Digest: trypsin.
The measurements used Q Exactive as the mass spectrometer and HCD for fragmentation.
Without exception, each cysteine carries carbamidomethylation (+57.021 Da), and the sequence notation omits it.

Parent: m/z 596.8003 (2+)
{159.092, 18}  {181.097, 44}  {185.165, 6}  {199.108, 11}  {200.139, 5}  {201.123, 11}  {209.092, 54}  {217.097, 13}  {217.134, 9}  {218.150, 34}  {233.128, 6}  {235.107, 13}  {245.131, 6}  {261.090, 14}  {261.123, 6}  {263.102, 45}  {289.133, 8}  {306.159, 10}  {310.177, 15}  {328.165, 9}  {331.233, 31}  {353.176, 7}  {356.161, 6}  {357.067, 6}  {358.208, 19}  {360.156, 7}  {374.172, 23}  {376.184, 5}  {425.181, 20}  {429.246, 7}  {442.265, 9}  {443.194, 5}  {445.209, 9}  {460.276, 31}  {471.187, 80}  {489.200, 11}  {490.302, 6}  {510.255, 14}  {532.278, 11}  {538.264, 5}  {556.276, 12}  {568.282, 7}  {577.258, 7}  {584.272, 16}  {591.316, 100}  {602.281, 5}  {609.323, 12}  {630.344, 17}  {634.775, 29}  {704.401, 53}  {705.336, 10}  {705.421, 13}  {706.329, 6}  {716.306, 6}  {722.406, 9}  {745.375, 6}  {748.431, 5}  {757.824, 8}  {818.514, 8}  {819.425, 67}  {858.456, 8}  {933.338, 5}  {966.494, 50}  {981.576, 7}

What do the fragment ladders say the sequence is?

The neutral mass calculated from the precursor m/z 596.8003 and charge 2+ is 1191.586 Da.

The y series goes from the C-terminus, and its starting value is water plus a proton (19.018):
y2 218.150: +199.132 = a gap consistent with A + K
y3 331.233: +113.083 = L/I
y4 460.276: +129.043 = E
y5 591.316: +131.040 = M
y6 704.401: +113.085 = L/I
y7 819.425: +115.024 = D
y8 966.494: +147.069 = F
Taking the last y ion from MH+ leaves 226.10 = a gap consistent with E + P

b series (read from the N-terminus; start 1.007, a proton):
b(n) 374.172: +373.165 = an unassigned stretch
b(n) 489.200: +115.028 = D
b(n) 602.281: +113.081 = L/I

Combined: [gap 226.10]FDLMEL[gap 199.132]. These steps give only the mass of each gap. Leu and Ile weigh the same, so both are written L.

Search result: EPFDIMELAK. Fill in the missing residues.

EP weighs 226.095, for the gap of 226.10.
AK weighs 199.132, for the gap of 199.132.
The peptide's calculated mass is 1191.585 Da.

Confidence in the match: near certain, 99%
Peak identities:
  218.15 y2+
  331.23 y3+
  460.28 y4+
  591.32 y5+
  704.40 y6+
  819.43 y7+
  966.49 y8+
  532.28 y9++
  374.17 b3+
  489.20 b4+
  602.28 b5+
  200.14 y2-H2O+
  201.12 y2-NH3+
  442.27 y4-H2O+
  209.09 b2-H2O+
  356.16 b3-H2O+
  471.19 b4-H2O+
  584.27 b5-H2O+
  199.11 a2+
  235.11 int. FD-CO
  245.13 int. IM
  261.09 int. ME
  263.10 int. FD
  360.16 int. PFD
  376.18 int. FDI
  445.21 int. MELA
Likely interfering peptide: RNPEAHWFDDYTELVAEYK [z=4] - y2+ 310.18, y4+ 510.26, b5+ 568.28, y5+ 609.32, y6+ 722.41